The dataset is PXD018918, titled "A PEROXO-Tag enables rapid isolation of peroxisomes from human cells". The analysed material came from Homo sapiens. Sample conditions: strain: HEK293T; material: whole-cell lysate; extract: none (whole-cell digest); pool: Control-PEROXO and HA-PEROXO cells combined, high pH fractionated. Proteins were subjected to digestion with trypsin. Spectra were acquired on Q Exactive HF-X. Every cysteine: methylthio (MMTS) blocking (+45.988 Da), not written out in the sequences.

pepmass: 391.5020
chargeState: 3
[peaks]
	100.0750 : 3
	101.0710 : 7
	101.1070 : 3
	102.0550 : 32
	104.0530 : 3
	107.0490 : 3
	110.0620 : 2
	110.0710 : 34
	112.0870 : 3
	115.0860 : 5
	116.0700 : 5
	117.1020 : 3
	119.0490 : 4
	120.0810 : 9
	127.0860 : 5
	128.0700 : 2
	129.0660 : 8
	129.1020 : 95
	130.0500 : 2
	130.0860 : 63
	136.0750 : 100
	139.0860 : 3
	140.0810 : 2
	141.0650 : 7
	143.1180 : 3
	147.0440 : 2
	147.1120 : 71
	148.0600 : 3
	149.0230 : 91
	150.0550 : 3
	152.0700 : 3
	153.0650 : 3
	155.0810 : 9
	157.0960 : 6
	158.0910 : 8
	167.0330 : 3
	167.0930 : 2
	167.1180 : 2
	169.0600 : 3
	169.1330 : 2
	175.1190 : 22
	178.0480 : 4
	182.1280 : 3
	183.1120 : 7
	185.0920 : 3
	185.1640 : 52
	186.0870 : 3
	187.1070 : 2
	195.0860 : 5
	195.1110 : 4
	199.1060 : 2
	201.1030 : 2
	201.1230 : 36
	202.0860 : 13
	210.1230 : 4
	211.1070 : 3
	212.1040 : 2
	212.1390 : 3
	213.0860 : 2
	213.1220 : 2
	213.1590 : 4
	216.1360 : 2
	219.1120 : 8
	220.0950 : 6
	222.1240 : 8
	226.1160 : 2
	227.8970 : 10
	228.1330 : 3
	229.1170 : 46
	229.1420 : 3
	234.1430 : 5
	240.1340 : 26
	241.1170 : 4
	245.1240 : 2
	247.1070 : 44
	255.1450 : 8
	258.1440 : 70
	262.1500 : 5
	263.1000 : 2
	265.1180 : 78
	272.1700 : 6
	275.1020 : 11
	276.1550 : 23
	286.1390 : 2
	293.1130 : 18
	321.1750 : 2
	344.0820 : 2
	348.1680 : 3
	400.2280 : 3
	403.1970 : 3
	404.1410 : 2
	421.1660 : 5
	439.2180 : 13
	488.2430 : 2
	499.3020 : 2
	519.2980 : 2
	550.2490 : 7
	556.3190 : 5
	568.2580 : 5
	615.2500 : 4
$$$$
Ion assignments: 175.1190 -> y1, 272.1700 -> y2, 421.1660 -> y3, 615.2500 -> y5, 129.0660 -> b2, 158.0910 -> y1-NH3, 255.1450 -> y2-NH3, 404.1410 -> y3-NH3, 101.0710 -> a2, 102.0550 -> imm E, 110.0710 -> imm H, 112.0870 -> imm R-NH3
Matches: {"AGQATEGHCPR": "very likely"}
Mass error: -1.8 ppm
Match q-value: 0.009
Neutral mass: 1171.484 Da